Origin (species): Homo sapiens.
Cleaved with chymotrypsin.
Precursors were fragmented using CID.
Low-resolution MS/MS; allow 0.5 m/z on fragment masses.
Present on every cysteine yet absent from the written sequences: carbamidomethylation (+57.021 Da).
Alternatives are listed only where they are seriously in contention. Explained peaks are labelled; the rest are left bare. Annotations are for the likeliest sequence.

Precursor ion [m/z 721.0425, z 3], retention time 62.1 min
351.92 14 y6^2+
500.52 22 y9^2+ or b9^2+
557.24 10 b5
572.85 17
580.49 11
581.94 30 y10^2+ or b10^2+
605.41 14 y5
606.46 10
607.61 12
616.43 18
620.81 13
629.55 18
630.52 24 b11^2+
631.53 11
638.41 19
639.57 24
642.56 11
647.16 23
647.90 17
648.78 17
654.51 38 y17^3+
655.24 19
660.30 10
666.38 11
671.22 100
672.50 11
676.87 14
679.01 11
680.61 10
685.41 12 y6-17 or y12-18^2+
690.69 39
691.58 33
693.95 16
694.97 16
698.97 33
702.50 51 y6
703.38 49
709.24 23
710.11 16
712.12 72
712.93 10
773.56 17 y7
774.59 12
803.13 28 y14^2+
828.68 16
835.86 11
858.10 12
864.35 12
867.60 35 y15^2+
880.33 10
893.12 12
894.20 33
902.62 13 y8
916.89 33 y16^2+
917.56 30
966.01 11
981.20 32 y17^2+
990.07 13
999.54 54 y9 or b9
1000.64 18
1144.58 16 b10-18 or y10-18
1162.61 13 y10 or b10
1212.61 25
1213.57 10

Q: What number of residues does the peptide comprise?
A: 19 residues long.

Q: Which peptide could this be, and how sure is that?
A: SLKVECGPKYPEAPPSVRF
Confidence: very high, 99%

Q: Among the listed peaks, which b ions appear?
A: b5 and b11.